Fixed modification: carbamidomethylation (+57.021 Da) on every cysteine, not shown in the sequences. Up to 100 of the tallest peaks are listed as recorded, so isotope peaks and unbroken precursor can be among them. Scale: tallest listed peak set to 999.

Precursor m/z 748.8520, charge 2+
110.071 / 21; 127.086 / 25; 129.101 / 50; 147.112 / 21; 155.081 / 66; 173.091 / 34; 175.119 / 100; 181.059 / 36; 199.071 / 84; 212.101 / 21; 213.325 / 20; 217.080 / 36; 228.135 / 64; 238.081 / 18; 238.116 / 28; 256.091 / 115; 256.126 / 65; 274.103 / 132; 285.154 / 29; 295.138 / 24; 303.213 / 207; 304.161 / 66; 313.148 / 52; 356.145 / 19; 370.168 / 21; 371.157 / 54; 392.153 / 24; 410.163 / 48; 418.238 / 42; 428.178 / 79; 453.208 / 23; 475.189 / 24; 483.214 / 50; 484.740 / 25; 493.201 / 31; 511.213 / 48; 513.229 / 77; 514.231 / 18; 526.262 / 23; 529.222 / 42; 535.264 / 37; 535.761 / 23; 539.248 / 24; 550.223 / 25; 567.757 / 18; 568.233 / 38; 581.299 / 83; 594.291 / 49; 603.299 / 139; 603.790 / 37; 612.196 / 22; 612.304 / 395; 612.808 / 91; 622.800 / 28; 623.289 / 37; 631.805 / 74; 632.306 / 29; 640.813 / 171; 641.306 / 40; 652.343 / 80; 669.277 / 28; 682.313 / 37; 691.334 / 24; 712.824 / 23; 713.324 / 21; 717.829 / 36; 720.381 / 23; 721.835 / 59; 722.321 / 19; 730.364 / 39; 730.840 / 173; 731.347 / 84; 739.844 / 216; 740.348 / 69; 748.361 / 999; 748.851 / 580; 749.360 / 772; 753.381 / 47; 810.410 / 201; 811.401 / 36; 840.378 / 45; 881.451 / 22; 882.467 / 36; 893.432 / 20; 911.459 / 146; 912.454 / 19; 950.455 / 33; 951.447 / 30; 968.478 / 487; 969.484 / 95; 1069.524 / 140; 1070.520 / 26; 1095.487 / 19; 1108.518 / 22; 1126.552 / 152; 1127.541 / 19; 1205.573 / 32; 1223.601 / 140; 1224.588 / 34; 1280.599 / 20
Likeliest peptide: (+27.99)-STGPGTGTGTAYDRK, probability 60%; or S(+27.99)TGPGTGTGTAYDRK, probability 25%
Same sequence; the site is what is uncertain.
Measured neutral mass: 1495.689 Da
Fragment ions, assuming the first: 127.086 = internal-GP-CO; 129.101 = y1-H2O; 147.112 = y1; 155.081 = internal-GP; 173.091 = internal-TA; 199.071 = b2-H2O; 212.101 = internal-GPG; 217.080 = b2; 238.116 = internal-TGP-H2O; 256.091 = b3-H2O; 256.126 = internal-TGP; 274.103 = b3; 303.213 = y2; 313.148 = internal-TGPG; 371.157 = b4; 410.163 = b5-H2O; 418.238 = y3; 428.178 = b5; 484.740 = y9²⁺; 511.213 = b6-H2O; 526.262 = y10-H2O²⁺; 529.222 = b6; 535.264 = y10²⁺; 535.761 = y10²⁺ iso1; 568.233 = b7-H2O; 581.299 = y4; 603.299 = y12-H2O²⁺; 603.790 = y12-NH3²⁺; 612.304 = y12²⁺; 612.808 = y12²⁺ iso1; 631.805 = y13-H2O²⁺; 632.306 = y13-H2O²⁺ iso1; 640.813 = y13²⁺; 652.343 = y5; 669.277 = b8-H2O; 691.334 = y14²⁺; 739.844 = precursor-H2O²⁺; 740.348 = precursor-H2O²⁺ iso1; 748.851 = precursor²⁺; 753.381 = y6; 810.410 = y7; 893.432 = y8-H2O; 911.459 = y8; 950.455 = y9-H2O; 951.447 = y9-NH3; 968.478 = y9; 969.484 = y9 iso1; 1069.524 = y10; 1070.520 = y10 iso1; 1108.518 = y11-H2O; 1126.552 = y11; 1205.573 = y12-H2O; 1223.601 = y12; 1280.599 = y13

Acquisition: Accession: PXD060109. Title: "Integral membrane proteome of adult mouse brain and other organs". Sample organism: Mus musculus. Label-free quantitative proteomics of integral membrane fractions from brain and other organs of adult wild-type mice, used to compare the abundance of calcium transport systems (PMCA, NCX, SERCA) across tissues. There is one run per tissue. Enzyme: trypsin.